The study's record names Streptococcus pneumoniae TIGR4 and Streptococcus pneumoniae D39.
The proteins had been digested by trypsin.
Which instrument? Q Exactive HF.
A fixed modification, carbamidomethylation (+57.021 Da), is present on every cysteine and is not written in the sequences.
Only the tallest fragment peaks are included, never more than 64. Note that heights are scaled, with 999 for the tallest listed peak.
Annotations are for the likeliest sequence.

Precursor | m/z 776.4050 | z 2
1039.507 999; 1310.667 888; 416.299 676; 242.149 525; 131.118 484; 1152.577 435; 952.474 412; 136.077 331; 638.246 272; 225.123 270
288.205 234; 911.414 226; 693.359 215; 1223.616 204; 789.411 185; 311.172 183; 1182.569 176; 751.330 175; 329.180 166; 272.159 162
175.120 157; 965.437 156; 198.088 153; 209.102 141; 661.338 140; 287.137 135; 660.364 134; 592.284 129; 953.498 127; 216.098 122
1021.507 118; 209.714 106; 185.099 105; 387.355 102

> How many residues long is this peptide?
Its length is 13 residues.

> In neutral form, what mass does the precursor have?
Mass (neutral) 1550.795 Da, computed as (m/z − 1.00728) × 2.

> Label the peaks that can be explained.
imm. Y (136.077), int(QS-H2O) (198.088), int(QS) (216.098), b2-NH3 (225.123), b2 (242.149), int(SAL) (272.159), int(QSA) (287.137), b3-H2O (311.172), b3 (329.180), y3 (416.299), y5 (660.364), y6 (789.411), y7 (952.474), y8-H2O (1021.507), y8 (1039.507), y9 (1152.577), y10 (1223.616), y11 (1310.667)

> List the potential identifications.
IQSALSYEEDLRK - confident